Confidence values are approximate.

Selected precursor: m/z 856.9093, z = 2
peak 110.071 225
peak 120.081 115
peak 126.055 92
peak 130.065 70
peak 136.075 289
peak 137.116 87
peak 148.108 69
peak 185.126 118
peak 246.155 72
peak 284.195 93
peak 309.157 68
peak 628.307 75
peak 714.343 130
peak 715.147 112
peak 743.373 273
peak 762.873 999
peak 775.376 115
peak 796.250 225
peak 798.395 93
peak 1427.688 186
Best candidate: GMPPGGGGEVVFSC[Carbamidomethyl]PVR[Label:13C(6)15N(4)]
ID confidence: 90%
Modified residues: carbamidomethylation on C14 and a heavy SILAC label on R17 | Monoisotopic mass: 1711.8050 Da | Bonds covered: 6 of 16 | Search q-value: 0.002 | Protein: RNA 3'-terminal phosphate cyclase-like protein (RCL1, Q9Y2P8) | Residues: 158-174 | Species: Homo sapiens
Fragment ions: y15^2+ 762.87 | y14 1427.69 | y14^2+ 714.34 | y1 185.13 | immonium F 120.08 | y6 775.38 | y2 284.20 | y5 628.31

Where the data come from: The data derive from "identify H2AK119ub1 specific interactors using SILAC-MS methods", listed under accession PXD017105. organism=Homo sapiens. Sample conditions: strain: HEK293T; material: nuclear extract pull-down; extract: mononucleosome pull-down, in-gel digest; bait: H2AK119ub1 mononucleosome and unmodified H2A mononucleosome mixed. The digest was prepared with trypsin. The mass spectrometer used was Q Exactive, with HCD as the fragmentation method.